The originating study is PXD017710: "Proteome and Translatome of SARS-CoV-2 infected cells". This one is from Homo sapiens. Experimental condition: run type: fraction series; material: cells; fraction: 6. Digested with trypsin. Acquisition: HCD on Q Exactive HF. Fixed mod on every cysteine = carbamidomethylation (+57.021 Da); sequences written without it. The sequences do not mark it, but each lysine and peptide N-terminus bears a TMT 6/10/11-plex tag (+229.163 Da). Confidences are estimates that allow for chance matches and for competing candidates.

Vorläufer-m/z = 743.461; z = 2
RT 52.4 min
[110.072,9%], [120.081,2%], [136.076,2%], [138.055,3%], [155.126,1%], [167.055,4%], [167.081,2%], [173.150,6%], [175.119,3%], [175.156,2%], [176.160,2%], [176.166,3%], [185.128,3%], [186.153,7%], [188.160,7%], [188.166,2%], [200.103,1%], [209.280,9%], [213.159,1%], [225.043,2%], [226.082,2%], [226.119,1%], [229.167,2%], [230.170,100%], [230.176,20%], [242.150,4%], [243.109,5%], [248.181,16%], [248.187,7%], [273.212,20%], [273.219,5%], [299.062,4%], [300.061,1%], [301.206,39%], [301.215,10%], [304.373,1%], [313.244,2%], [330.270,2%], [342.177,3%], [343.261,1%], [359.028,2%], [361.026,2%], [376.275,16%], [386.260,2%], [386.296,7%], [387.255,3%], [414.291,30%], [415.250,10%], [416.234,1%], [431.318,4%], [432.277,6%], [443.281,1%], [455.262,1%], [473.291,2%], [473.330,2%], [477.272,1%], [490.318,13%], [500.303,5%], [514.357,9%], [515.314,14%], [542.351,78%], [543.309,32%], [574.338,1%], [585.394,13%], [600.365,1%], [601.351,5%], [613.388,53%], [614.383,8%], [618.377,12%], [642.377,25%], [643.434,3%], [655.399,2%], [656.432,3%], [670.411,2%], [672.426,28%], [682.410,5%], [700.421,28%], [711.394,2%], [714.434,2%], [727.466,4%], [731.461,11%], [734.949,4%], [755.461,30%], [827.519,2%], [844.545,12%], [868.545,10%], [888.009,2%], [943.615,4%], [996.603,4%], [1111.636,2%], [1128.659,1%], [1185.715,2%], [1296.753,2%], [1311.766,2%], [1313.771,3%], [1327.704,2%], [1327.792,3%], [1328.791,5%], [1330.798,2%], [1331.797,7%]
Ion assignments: 376.275 is y1, 490.318 is y2, 618.377 is y3, 731.461 is y4, 844.545 is y5, 943.615 is y6, 1185.715 is y8, 301.206 is b1, 415.250 is b2, 543.309 is b3, 642.377 is b4, 755.461 is b5, 868.545 is b6, 996.603 is b7, 473.291 is y2-NH3, 600.365 is y3-H2O, 601.351 is y3-NH3, 714.434 is y4-NH3, 827.519 is y5-NH3, 273.212 is a1, 387.255 is a2, 515.314 is a3, 614.383 is a4, 727.466 is a5, 734.949 is parent-NH3^2, 342.177 is internal-NQV, 455.262 is internal-NQVL, 230.170 is cleaved tag
Peptide matches: {"ANQVLLQNK": "99%"}
Mods: only the fixed ones | Source protein: BRCA1-associated protein (BRAP, Q7Z569) | Taxon: Homo sapiens | Neutral mass: 1484.907 Da